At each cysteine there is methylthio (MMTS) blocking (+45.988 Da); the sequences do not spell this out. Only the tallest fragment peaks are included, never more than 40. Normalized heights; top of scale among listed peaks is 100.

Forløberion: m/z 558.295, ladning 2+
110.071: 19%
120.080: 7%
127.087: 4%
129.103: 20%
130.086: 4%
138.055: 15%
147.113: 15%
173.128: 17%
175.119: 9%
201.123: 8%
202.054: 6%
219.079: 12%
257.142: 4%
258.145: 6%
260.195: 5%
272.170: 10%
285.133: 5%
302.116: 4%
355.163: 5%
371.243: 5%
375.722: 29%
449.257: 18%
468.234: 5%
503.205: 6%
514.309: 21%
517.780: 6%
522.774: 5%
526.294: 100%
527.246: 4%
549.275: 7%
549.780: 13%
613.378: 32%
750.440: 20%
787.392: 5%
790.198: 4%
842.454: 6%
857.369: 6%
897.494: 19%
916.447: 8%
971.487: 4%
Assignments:
y1 +R	175.119
y2 +P	272.170
y4 +NK	514.309
y5 +V	613.378
y6 +H	750.440
y6^2+	375.722
y7^2+ +F	449.257
y8^2+ +M(+15.99)	522.774
b2 +AM(+15.99)	219.079
b4 +FH	503.205
parent-CH4SO^2+	526.294
parent-NH3^2+	549.780
FH-CO internal	257.142
FH internal	285.133
immonium H	110.071
immonium F	120.080
Best match: AM(+15.99)FHVNKPR, 0.99
Molecular formula: C49H78N16O12S | Cleavages seen: 7 of 8 | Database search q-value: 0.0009 | Observed mass: 1114.575 Da

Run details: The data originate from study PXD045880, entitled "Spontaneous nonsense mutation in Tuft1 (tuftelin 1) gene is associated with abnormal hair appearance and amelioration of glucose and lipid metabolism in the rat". The biological source of the sample is Rattus norvegicus. Sample conditions: strain: BXH6 recombinant inbred; material: liver; genotype: wild type. Protease for the digest: trypsin. Mass spectrometer Orbitrap Exploris 480, fragmentation HCD.